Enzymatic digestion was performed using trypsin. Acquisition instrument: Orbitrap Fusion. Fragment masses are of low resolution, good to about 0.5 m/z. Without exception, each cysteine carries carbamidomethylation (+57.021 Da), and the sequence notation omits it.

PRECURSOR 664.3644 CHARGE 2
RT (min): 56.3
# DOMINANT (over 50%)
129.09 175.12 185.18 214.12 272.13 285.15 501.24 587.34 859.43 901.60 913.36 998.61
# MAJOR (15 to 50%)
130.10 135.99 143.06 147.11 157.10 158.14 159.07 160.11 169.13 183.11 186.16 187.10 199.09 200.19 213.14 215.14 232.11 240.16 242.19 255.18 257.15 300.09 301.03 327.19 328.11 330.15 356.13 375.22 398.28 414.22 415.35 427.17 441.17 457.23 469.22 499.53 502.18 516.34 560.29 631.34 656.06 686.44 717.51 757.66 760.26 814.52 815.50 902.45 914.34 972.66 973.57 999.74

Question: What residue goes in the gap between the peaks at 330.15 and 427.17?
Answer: With a residue mass of 97.05, proline (P) matches the gap of 97.02.

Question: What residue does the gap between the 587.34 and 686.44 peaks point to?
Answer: The distance between the peaks is 99.10, which fits the residue mass of valine (V), 99.07.

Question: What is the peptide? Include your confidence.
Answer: VDDPSGAVLVTVR
Estimated confidence: almost certain, 99%

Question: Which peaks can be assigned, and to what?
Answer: 175.12 y1; 375.22 y3; 587.34 y5; 686.44 y6; 814.52 y8; 901.60 y9; 998.61 y10; 330.15 b3; 427.17 b4; 157.10 y1-H2O; 158.14 y1-NH3; 257.15 y2-NH3; 187.10 a2; 902.45 y9 isotope; 999.74 y10 isotope

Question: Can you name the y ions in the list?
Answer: y1, y3, y5, y6, y8, y9 and y10.

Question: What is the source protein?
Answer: nitric oxide dioxygenase (MSMEG_1336, A0QS38), residues 178 to 190.

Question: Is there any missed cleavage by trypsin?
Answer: Count: 0.